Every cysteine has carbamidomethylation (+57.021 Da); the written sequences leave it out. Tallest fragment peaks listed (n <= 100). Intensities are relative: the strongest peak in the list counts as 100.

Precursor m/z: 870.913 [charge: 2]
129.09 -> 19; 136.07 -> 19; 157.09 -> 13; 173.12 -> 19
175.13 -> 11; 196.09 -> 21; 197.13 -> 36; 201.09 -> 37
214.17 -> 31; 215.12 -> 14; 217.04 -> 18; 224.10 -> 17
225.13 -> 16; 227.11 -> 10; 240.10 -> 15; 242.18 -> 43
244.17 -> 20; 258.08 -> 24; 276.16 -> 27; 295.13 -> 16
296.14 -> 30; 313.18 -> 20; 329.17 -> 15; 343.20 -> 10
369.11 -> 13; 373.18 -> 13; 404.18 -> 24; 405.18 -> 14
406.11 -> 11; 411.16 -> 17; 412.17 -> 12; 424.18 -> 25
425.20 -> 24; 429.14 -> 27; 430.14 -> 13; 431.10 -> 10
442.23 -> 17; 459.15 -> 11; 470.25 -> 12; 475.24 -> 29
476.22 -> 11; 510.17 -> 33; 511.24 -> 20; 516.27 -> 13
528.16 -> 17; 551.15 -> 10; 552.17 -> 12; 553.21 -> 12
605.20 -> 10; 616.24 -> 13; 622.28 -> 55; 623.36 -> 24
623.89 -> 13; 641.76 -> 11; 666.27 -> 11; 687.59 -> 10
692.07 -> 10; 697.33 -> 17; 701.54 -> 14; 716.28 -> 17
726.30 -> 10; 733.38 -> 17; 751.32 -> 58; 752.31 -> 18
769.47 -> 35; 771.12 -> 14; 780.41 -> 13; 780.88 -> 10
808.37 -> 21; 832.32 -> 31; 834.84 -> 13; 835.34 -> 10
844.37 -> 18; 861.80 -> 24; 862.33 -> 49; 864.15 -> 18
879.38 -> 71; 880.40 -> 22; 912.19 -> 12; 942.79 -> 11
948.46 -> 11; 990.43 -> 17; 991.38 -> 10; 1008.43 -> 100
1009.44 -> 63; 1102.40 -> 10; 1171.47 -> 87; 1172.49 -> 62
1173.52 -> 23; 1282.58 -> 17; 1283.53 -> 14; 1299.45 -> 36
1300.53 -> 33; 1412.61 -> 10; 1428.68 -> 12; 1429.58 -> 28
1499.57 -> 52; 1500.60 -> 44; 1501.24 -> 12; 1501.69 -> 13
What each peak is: 175.13 y1 +R; 276.16 y2 +T; 404.18 y3 +Q; 475.24 y4 +A; 622.28 y5 +F; 751.32 y6 +E; 879.38 y7 +Q; 1008.43 y8 +E; 1171.47 y9 +Y; 1299.45 y10 +Q; 1428.68 y11 +E; 1499.57 y12 +A; 242.18 b2 +QL; 313.18 b3 +A; 442.23 b4 +E; 733.38 b6 +QY; 990.43 b8 +EQ; 157.09 y1-H2O; 258.08 y2-H2O; 224.10 b2-H2O; 295.13 b3-H2O; 296.14 b3-NH3; 424.18 b4-H2O; 552.17 b5-H2O; 553.21 b5-NH3; 716.28 b6-NH3; 844.37 b7-H2O; 1102.40 b9-NH3; 214.17 a2; 861.80 p-H2O++; 136.07 imm. Y; 476.22 y4 isotope; 623.36 y5 isotope; 752.31 y6 isotope; 880.40 y7 isotope; 1009.44 y8 isotope; 1172.49 y9 isotope; 1300.53 y10 isotope; 1500.60 y12 isotope
Rank 1: QLAEQYEQEFAQTR (confidence 99%)
PTMs: none
Formula: C75H113N21O27
Monoisotopic mass: 1739.8115 Da
Intensity explained: 55%
Cleavages seen: 12 of 13
Protein: ATP synthase subunit b' (atpF2, Q112Z3)
Taxon: Trichodesmium erythraeum
Stretches of unproven order: Q1-L2

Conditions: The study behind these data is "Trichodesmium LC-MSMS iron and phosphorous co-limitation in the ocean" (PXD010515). Sample organism: Trichodesmium erythraeum IMS101. Proteolysis: trypsin. What were the spectra measured on? Orbitrap Fusion. The fragment scans are low resolution (about ±0.5 m/z).